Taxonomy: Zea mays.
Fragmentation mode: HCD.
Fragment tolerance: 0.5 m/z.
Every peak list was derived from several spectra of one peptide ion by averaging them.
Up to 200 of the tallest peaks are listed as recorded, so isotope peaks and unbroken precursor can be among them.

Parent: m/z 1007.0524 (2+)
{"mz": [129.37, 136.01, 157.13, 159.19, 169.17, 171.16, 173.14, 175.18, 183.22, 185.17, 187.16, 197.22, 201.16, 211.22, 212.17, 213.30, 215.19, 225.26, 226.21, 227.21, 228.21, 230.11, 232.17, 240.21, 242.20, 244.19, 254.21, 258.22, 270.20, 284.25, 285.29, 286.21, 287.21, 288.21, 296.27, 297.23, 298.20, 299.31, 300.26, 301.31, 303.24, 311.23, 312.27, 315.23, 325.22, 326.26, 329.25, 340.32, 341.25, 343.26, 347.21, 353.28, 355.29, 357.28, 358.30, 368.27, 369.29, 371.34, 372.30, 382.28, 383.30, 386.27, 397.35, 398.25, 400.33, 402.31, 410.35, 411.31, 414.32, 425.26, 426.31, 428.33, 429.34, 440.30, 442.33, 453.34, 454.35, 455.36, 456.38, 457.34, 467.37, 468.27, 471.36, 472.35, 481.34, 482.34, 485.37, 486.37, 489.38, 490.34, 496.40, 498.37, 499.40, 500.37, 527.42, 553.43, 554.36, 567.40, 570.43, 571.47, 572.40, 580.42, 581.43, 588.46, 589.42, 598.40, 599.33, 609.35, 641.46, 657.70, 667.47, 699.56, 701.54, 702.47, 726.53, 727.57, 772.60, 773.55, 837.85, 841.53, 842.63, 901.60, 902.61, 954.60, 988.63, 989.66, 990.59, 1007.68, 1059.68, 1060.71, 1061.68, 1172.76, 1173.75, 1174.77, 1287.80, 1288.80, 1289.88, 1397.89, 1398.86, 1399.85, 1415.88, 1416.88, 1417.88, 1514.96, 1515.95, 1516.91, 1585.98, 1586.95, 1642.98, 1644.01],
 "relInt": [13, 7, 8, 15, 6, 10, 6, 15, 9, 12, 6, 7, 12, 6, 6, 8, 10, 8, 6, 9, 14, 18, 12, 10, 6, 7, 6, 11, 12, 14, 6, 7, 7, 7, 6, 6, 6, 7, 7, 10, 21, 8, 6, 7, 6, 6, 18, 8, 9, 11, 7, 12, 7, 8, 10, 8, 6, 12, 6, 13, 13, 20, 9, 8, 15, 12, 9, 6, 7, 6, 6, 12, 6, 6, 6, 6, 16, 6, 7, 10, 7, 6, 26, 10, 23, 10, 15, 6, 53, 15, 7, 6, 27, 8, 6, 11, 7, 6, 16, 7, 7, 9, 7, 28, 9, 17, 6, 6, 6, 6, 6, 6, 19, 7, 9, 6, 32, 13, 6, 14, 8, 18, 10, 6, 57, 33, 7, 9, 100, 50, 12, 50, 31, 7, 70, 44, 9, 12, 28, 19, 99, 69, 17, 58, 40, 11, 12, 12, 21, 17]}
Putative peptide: LGVTGAVQDIASEALVSVAGR (very high, 99%)
Elemental formula: C86H149N25O30 | Calculated monoisotopic mass: 2012.0902 Da | Share of listed intensity explained: 64% | Backbone bonds with an ion: 19 of 20 | Residues the ladder does not order: L1-G2
Fragment matches: 157.13 is y(1)-H2O | 171.16 is b(2) | 175.18 is y(1) | 215.19 is y(2)-NH3 | 232.17 is y(2) | 242.20 is a(3) | 270.20 is b(3) | 286.21 is y(3)-NH3 | 303.24 is y(3) | 343.26 is a(4) | 353.28 is b(4)-H2O | 371.34 is b(4) | 400.33 is a(5) | 402.31 is y(4) | 410.35 is b(5)-H2O | 428.33 is b(5) | 471.36 is a(6) or y(5)-H2O | 481.34 is b(6)-H2O | 482.34 is b(6)-H2O isotope | 489.38 is y(5) | 490.34 is y(5) isotope | 499.40 is b(6) | 500.37 is b(6) isotope | 570.43 is a(7) or y(6)-H2O | 580.42 is b(7)-H2O | 588.46 is y(6) | 589.42 is y(6) isotope | 598.40 is b(7) | 599.33 is b(7) isotope | 701.54 is y(7) | 702.47 is y(7) isotope | 726.53 is b(8) | 727.57 is b(8) isotope | 772.60 is y(8) | 773.55 is y(8) isotope | 841.53 is b(9) | 842.63 is b(9) isotope | 901.60 is y(9) | 902.61 is y(9) isotope | 954.60 is b(10) | 988.63 is y(10) | 989.66 is y(10) isotope | 1059.68 is y(11) | 1060.71 is y(11) isotope | 1172.76 is y(12) | 1173.75 is y(12) isotope | 1287.80 is y(13) | 1288.80 is y(13) isotope | 1397.89 is a(15) or y(14)-H2O | 1398.86 is y(14)-NH3 | 1399.85 is y(14)-NH3 isotope | 1415.88 is y(14) | 1416.88 is y(14) isotope | 1514.96 is y(15) | 1515.95 is y(15) isotope | 1585.98 is y(16) | 1586.95 is y(16) isotope | 1642.98 is y(17) | 1644.01 is y(17) isotope